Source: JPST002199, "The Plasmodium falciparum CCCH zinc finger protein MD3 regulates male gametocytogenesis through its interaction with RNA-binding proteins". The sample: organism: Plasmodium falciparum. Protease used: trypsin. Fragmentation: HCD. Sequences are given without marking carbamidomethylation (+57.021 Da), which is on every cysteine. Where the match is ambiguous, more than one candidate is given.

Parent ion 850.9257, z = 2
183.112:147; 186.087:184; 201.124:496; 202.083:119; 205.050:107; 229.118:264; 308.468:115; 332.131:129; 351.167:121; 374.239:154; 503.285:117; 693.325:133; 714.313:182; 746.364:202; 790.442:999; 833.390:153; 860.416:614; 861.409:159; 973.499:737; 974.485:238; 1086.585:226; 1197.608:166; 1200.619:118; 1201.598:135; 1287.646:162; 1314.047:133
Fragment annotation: 374.239 y(3) +NIK, 503.285 y(4) +E, 746.364 y(6) +DQ, 860.416 y(7) +N, 973.499 y(8) +L, 1086.585 y(9) +I, 1200.619 y(10) +N, 1287.646 y(11) +S, 229.118 b(2) +EV, 201.124 a(2), 186.087 int. AN, 202.083 int. NS
Hits:
1. EVANSNILNDQENIK (prob. 99%)
Modified residues: none | Calculated monoisotopic mass: 1699.8377 Da | Error: -0.5 ppm | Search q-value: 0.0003